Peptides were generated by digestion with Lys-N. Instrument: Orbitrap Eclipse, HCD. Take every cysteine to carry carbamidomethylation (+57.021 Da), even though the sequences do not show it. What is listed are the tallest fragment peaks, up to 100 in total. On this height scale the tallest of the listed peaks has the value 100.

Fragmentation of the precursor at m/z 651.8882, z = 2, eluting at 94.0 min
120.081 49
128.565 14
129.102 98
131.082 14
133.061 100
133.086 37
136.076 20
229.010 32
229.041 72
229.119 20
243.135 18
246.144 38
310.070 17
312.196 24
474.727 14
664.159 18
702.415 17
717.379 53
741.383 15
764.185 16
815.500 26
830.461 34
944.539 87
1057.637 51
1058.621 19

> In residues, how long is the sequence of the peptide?
It has 11 residues.

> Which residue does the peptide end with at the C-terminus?
That is asparagine (N).

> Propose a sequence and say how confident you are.
KVPITYLELLN, 0.99

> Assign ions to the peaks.
- 133.06: y1 +N
- 246.14: y2 +L
- 702.42: b6
- 815.50: b7 +L
- 944.54: b8 +E
- 1057.64: b9 +L
- 229.12: y2-NH3
- 717.38: int. PITYLE
- 136.08: imm. Y

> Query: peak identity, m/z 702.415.
Identity of m/z 702.415: b6 - the first 6 residues (KVPITY), charge 1+.

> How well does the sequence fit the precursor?
Theoretical m/z = 651.8870, thus error = +1.8 ppm.

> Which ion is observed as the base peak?
That's y1 at m/z 133.061, in other words the last residue (N), charge 1+.

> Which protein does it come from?
Endophilin-B1 (SH3GLB1, Q9Y371), residues 355 to 365.